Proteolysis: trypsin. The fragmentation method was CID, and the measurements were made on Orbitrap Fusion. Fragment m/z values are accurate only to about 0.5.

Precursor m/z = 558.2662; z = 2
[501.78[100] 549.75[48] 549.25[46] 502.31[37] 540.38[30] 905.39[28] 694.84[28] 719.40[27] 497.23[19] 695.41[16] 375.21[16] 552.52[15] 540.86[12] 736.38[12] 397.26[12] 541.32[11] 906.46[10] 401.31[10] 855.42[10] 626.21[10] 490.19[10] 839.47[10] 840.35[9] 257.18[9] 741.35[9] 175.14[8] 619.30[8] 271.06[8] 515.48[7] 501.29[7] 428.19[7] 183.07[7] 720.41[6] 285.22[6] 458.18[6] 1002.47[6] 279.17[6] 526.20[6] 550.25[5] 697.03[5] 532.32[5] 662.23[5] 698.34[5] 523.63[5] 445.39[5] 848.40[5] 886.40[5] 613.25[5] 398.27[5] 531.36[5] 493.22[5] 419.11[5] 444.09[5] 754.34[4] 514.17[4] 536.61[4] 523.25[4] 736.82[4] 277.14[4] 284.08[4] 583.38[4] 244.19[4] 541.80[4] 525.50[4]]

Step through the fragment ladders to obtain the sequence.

Converting the precursor at m/z 558.2662 (2+) to neutral mass gives 1114.518 Da.

Reading the y ions from the C-terminus, with water plus a proton (19.018) as the start:
y1 175.14: +156.12 = R
y3 375.21: +200.07 = maybe A + E, or L/I + S, or T + V; order not shown
y4 490.19: +114.98 = D
y6 662.23: +172.04 = maybe A + T, or D + G; order not shown
y7 719.40: +57.17 = G
y8 848.40: +129.00 = E
y9 905.39: +56.99 = G
y10 1002.47: +97.08 = P
Step from the final y ion to the whole peptide (MH+): 113.06 = L/I

For the b series, read from the N-terminus and start from a proton (1.007):
b 397.26: +396.25 = an unread stretch
b 626.21: +228.95 = maybe D + N, or K/Q + T; order not shown
b 741.35: +115.14 = D
Difference between MH+ less water and the last b ion: 356.16 = an unread stretch

Together the steps give LPGEG<172.04>D<200.07>R, with each open stretch written as its mass. Leu and Ile weigh the same, so both are written L.

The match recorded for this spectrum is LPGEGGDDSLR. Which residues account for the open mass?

GD weighs 172.048, for the gap of 172.04.
SL weighs 200.116, for the gap of 200.07.
Peptide mass: 1114.525 Da (calculated).

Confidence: very high, 99%
Fragment matches: y1 175.14, a2 183.07, y3 375.21, b4 397.26, y4 490.19, b6-H2O 493.22, y10^2+ 501.78, precursor-H2O^2+ 549.25, b7 626.21, y6 662.23, y7 719.40, y7 13C 720.41, b8 741.35, y8 848.40, y9 905.39, y9 13C 906.46, y10 1002.47